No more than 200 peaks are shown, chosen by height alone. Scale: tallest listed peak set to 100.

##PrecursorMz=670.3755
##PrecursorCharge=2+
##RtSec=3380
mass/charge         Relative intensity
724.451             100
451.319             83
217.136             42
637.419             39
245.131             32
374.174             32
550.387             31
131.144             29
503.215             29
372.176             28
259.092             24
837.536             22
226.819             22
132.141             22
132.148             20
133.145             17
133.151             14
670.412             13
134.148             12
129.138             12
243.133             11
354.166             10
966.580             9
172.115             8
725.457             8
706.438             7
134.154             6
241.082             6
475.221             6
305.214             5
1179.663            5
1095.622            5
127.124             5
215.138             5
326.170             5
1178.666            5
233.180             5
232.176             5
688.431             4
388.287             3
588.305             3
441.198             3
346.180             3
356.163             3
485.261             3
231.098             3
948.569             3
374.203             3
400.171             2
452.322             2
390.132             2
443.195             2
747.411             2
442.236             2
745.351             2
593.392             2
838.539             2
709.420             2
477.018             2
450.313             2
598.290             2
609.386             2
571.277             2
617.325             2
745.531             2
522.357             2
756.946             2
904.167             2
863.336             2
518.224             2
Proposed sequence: MLEEISSVK(tmtpro) (confidence 99%)
Modified residues: a TMTpro tag on K9 | Formula: C52[13C]7H103N11[15N]2O19S | Error: -1.9 ppm | Intensity explained: 85% | Observed mass: 1338.736 Da | Order taken from the database: M1-L2
Matched peaks: reporter ion (127.12), reporter ion (129.14), reporter ion (131.14), reporter ion (132.14), reporter ion (132.15), reporter ion (133.15), reporter ion (133.15), reporter ion (134.15), reporter ion (134.15), internal-LE-CO (215.14), a2 (217.14), internal-EE-CO (231.10), internal-EE-H2O (241.08), internal-LE (243.13), b2 (245.13), internal-EE (259.09), tag ion (305.21), a3 (346.18), internal-LEE-H2O (354.17), b3-H2O (356.16), internal-LEE (372.18), b3 (374.17), y1 (451.32), y1 isotope (452.32), a4 (475.22), internal-LEEI (485.26), b4 (503.22), y2 (550.39), b5-H2O (598.29), y3 (637.42), y4-H2O (706.44), y4 (724.45), y4 isotope (725.46), y5 (837.54), y5 isotope (838.54), y6-H2O (948.57), y6 (966.58), y7 (1095.62)

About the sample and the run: The digestion used trypsin. Instrument | Orbitrap Fusion Lumos.